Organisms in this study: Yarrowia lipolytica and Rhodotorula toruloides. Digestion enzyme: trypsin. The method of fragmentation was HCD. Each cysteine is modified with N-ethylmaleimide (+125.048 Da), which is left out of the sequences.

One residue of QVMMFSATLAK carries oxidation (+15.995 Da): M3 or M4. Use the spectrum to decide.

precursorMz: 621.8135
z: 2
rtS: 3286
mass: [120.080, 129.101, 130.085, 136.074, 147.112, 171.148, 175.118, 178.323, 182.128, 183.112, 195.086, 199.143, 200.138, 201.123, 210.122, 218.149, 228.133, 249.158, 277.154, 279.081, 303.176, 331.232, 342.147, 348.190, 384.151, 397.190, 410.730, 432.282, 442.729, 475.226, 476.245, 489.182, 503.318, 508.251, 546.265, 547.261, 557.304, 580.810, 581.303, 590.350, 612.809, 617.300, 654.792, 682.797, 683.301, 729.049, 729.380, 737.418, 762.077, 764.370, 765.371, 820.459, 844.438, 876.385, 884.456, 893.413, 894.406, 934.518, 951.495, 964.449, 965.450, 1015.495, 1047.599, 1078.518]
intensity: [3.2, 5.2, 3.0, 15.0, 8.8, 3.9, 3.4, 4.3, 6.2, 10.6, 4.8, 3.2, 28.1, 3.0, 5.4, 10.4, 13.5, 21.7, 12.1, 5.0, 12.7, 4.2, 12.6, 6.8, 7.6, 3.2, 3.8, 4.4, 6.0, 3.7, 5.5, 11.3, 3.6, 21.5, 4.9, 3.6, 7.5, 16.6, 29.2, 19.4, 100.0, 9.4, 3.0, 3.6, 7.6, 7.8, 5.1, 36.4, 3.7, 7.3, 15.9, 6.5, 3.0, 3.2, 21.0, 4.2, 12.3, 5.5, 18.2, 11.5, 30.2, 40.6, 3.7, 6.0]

M4 is the modified position, so the peptide reads QVMM(ox)FSATLAK. Localization to M4 is in line with y8^2+ at 442.729 and y8 at 884.456; localization to M3 is not.

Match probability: 0.99
Peak identities: 147.112 (y1), 218.149 (y2), 331.232 (y3), 432.282 (y4), 503.318 (y5), 590.350 (y6), 737.418 (y7), 884.456 (y8), 442.729 (y8^2+), 1015.495 (y9), 508.251 (y9^2+), 228.133 (b2), 129.101 (y1-18), 130.085 (y1-17), 201.123 (y2-17), 820.459 (y8-64), 410.730 (y8-64^2+), 951.495 (y9-64), 210.122 (b2-18), 342.147 (b3-17), 489.182 (b4-17), 1078.518 (b10-18), 200.138 (a2), 612.809 (precursor-18^2+), 279.081 (internal-MM(ox)), 120.080 (Imm-F)
Probable second peptide in the scan: YLAEFAAGDQR (2+, m/z 620.80): 175.118 (y1), 277.154 (b2), 303.176 (y2), 348.190 (b3), 475.226 (y4), 546.265 (y5), 617.300 (y6), 764.370 (y7), 893.413 (y8), 964.449 (y9)